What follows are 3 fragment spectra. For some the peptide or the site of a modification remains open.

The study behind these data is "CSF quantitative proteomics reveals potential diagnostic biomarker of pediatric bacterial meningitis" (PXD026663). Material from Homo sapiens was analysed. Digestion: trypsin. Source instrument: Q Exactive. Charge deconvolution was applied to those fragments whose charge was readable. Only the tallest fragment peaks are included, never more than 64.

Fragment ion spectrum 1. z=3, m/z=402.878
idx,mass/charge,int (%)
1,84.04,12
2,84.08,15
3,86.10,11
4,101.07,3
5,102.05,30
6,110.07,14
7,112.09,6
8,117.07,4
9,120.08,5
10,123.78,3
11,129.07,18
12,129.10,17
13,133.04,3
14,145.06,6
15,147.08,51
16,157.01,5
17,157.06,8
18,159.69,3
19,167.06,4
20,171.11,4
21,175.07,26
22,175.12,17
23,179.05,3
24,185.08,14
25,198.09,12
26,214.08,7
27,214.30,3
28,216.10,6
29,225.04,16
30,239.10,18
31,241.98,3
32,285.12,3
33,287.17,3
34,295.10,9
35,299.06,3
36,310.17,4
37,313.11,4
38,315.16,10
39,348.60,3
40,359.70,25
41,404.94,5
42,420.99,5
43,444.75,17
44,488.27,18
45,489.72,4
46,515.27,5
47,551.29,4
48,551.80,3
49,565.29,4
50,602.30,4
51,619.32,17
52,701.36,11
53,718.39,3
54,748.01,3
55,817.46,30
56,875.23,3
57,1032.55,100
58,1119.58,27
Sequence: SSGSAVVSGGSRR (confidence 99%)
Modified residues: none; Matched intensity: 63%; Source protein: Keratin, type II cytoskeletal 2 epidermal (KRT2, P35908); Protein positions: 23-35; Species: Homo sapiens
Peak assignments: 112.09: Imm-R-NH3, 117.07: int(SG-CO), 145.06: int(SG), 147.08: a2, 157.06: b2-H2O, 171.11: int(AV), 175.07: b2, 175.12: y1, 198.09: int(GSA-H2O), 214.08: b3-H2O, 216.10: int(GSA), 310.17: y6++, 315.16: int(GSAV), 359.70: y7++, 444.75: y9++, 488.27: y10++, 515.27: y5-NH3, 551.29: y12-H2O++, 602.30: y6-NH3, 619.32: y6, 701.36: y7-NH3, 718.39: y7, 817.46: y8, 1032.55: y11, 1119.58: y12

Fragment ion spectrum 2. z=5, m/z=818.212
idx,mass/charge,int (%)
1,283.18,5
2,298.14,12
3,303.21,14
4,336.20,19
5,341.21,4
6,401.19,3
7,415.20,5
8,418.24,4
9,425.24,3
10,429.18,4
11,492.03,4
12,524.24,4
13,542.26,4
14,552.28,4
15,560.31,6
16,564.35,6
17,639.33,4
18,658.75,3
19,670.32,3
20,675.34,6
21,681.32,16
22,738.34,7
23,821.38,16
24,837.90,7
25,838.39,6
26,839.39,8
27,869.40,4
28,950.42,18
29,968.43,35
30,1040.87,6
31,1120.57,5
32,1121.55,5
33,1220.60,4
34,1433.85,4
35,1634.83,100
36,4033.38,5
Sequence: VHVSEEGTEPEAMLQVLGPKPALPAGTEDTAKEDAAN(deam)RK (confidence 90%)
Modified residues: deamidation on N37; Matched intensity: 52%; Source protein: Gelsolin (GSN, P06396); Protein positions: 258-296; Species: Homo sapiens
Peak assignments: 283.18: int(GPK), 298.14: int(PEA), 303.21: y2, 336.20: b3, 418.24: y3, 524.24: b10-H2O++, 542.26: int(PEAML), 552.28: b5, 560.31: y5, 670.32: int(PEAMLQ), 675.34: y6, 681.32: b6, 738.34: b7, 821.38: b8-H2O, 837.90: y16++, 839.39: b8, 950.42: b9-H2O, 968.43: b9

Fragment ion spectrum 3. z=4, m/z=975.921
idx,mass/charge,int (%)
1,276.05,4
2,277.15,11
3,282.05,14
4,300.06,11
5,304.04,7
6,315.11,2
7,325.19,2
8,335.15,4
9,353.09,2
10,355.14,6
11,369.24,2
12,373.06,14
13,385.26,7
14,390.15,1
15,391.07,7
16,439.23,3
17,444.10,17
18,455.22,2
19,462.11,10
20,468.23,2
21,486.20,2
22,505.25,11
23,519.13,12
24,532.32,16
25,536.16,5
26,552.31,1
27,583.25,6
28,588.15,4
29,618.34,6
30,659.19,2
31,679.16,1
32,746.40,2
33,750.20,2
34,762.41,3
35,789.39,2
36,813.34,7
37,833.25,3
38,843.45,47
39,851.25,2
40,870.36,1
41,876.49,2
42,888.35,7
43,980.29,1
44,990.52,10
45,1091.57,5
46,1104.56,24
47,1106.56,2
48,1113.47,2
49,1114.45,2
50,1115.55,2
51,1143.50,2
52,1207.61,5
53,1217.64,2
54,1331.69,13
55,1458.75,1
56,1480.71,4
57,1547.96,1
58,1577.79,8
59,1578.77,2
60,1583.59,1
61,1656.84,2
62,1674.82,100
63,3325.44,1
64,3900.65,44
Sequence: C(pyrocam)C(cam)SAGC(cam)ATFC(cam)SLPNDKEGSC(cam)PQVNINFPQLGLC(cam)R (confidence 40%)
Peak assignments: 276.05: a2, 304.04: b2, 325.19: int(LPN), 335.15: y2, 373.06: b3-H2O, 391.07: b3, 439.23: int(PQVN), 444.10: b4-H2O, 455.22: int(PNDK), 462.11: b4, 505.25: y4, 519.13: b5, 552.31: int(PQVNI), 618.34: y5, 679.16: b6, 746.40: y6, 750.20: b7, 843.45: y7, 851.25: b8, 980.29: b9-H2O, 990.52: y8, 1104.56: y9, 1217.64: y10, 1331.69: y11, 3900.65: prec